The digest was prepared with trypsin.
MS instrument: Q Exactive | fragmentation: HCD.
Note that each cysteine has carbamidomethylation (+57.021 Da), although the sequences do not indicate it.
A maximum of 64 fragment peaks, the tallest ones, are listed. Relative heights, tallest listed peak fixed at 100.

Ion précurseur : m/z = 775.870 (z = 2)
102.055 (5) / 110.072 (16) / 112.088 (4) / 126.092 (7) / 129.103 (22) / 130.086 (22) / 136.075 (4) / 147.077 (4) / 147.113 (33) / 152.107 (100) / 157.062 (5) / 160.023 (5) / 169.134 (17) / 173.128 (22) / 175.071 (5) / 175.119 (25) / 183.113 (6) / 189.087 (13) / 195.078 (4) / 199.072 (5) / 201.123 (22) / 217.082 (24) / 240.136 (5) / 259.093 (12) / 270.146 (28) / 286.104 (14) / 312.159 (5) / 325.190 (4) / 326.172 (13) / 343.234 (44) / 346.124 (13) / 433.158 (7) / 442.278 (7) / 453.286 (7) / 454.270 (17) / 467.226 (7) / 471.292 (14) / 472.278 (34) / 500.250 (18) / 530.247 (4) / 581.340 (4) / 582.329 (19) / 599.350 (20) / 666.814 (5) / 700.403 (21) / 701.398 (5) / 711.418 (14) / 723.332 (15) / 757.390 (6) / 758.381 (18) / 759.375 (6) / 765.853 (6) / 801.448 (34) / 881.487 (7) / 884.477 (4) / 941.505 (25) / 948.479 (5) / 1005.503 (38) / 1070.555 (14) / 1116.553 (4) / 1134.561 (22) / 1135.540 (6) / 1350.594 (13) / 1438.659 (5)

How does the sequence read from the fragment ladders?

The precursor is at m/z 775.870, its charge is 2+, and its neutral mass is 1549.725 Da.

y ions in order from the C-terminus, measured from water plus a proton (19.018):
y1 147.113: +128.095 = K
y ion 343.234: +196.121 = tentatively P + V, order unknown
y ion 471.292: +128.058 = Q
y ion 599.350: +128.058 = Q
y ion 700.403: +101.053 = T
y ion 801.448: +101.045 = T
y ion 948.479: +147.031 = M(+15.99)
y ion 1005.503: +57.024 = G
Delta (MH+ - last y): 545.23 = an unassigned stretch

These steps get as far as [545.23]GM[Oxidation]TTQQ[196.121]K, leaving the gaps open.

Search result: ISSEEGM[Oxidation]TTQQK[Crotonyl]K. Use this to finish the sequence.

Gap 545.23 -> ISSEE (545.233)
Gap 196.121 -> K[Crotonyl] (196.121)
Its calculated mass is 1549.729 Da, and the precursor gives 1549.725.

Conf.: very strong
Fragment matches: 343.23 -> y2, 1005.50 -> y8, 801.45 -> y6, 147.11 -> y1, 270.15 -> b3-H2O, 941.51 -> y8-CH4SO, 217.08 -> int. SE, 173.13 -> a2, 129.10 -> y1-H2O, 130.09 -> y1-NH3, 201.12 -> b2, 700.40 -> y5, 599.35 -> y4, 582.33 -> y4-NH3, 454.27 -> y3-NH3, 471.29 -> y3, 189.09 -> int. SE-CO, 346.12 -> int. SEE, 259.09 -> int. EE, 433.16 -> int. SSEE, 183.11 -> b2-H2O, 199.07 -> int. SE-H2O, 157.06 -> int. SS-H2O, 666.81 -> y11-H2O++, 175.07 -> int. SS, 102.06 -> E immonium, 948.48 -> y7, 147.08 -> int. SS-CO, 325.19 -> int. QK[Crotonyl], 581.34 -> y4-H2O, 884.48 -> y7-CH4SO